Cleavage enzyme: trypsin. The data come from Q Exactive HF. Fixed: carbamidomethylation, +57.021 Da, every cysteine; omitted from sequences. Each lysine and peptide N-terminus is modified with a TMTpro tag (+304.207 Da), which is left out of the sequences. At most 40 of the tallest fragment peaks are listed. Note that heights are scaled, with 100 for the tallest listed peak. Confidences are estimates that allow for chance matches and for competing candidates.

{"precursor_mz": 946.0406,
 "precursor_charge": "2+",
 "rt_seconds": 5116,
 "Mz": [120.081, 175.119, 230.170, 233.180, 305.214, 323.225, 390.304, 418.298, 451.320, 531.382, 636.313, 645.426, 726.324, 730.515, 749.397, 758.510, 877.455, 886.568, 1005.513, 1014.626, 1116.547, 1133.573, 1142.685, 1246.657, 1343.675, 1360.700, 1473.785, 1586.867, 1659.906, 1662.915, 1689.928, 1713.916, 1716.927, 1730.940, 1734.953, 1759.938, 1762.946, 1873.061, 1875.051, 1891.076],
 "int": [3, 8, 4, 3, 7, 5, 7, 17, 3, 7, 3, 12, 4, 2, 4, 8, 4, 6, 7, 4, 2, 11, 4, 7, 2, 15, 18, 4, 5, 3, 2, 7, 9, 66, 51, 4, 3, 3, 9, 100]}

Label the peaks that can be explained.
175.12 → y1+ +R
636.31 → y5+
749.40 → y6+ +L
877.46 → y7+ +Q
1005.51 → y8+ +Q
1133.57 → y9+ +Q
1246.66 → y10+ +I
1360.70 → y11+ +N
1473.79 → y12+ +L
418.30 → b1+ +L
531.38 → b2+ +L
645.43 → b3+ +N
758.51 → b4+ +I
886.57 → b5+ +Q
1014.63 → b6+ +Q
1142.69 → b7+ +Q
1116.55 → y9-NH3+
1343.68 → y11-NH3+
390.30 → a1+
730.52 → a4+
1891.08 → precursor+
305.21 → intact tag

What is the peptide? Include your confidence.
LLNIQQQLTCSLR [99%]